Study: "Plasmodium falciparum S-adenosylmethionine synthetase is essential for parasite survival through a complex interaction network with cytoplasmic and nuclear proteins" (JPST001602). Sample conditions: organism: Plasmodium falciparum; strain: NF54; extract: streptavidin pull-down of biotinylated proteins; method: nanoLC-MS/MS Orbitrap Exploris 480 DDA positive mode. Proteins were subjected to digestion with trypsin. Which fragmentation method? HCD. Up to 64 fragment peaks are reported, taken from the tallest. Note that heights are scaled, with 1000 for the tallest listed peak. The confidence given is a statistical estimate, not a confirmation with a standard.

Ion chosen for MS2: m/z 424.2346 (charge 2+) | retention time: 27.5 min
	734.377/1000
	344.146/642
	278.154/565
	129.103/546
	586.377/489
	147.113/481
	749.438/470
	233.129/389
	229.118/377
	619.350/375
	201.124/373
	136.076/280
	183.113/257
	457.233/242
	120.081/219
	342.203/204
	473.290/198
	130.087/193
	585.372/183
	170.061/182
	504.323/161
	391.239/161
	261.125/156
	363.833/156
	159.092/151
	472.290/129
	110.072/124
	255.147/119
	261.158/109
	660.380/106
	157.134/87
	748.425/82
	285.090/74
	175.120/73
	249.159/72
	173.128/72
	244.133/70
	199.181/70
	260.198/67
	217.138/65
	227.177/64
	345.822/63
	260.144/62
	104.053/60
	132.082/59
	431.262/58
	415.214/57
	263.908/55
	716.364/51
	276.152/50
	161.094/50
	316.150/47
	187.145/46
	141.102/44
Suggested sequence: LDDLLMK
Match probability: 99%
Precursor mass error: +3.0 ppm | Backbone bonds with an ion: 6 of 6 | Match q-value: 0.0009 | Neutral mass: 846.455 Da | Order taken from the database: none
Interpreted peaks:
104.05 immonium M
129.10 y1-H2O
130.09 y1-NH3
147.11 y1
199.18 LL-CO internal
201.12 a2
227.18 LL internal
229.12 b2
260.14 y2-H2O
261.13 y2-NH3
278.15 y2
316.15 a3
342.20 DLL internal
344.15 b3
391.24 y3
457.23 b4
504.32 y4
619.35 y5
716.36 y6-H2O
734.38 y6